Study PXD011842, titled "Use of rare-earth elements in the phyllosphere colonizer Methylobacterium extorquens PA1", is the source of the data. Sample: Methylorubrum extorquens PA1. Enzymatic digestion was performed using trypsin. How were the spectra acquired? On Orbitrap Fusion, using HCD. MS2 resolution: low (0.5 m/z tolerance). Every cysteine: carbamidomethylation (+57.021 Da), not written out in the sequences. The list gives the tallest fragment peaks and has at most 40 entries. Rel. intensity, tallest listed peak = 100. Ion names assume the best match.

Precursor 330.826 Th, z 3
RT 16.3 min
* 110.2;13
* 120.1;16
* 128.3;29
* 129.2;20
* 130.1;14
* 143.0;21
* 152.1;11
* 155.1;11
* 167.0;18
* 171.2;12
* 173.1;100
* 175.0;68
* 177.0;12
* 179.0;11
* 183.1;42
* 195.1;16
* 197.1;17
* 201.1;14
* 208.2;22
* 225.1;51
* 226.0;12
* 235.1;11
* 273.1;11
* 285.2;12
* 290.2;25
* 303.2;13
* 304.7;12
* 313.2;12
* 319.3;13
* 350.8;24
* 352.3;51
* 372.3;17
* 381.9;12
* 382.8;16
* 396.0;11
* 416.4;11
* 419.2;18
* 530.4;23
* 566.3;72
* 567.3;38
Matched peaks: 175.0: y1 | 290.2: y2 | 419.2: y3 | 566.3: y4 | 352.3: y5^2 | 396.0: y6^2 | 201.1: b2 | 183.1: b2-H2O | 173.1: a2 | 110.2: Imm-H | 120.1: Imm-F
Candidate sequences: {"SISHFEDR": "confident"}
Modifications: none | Molecular formula: C42H63N13O15 | Calculated monoisotopic mass: 989.4567 Da | Cleavages seen: 6 of 7 | Stretches of unproven order: S1-I2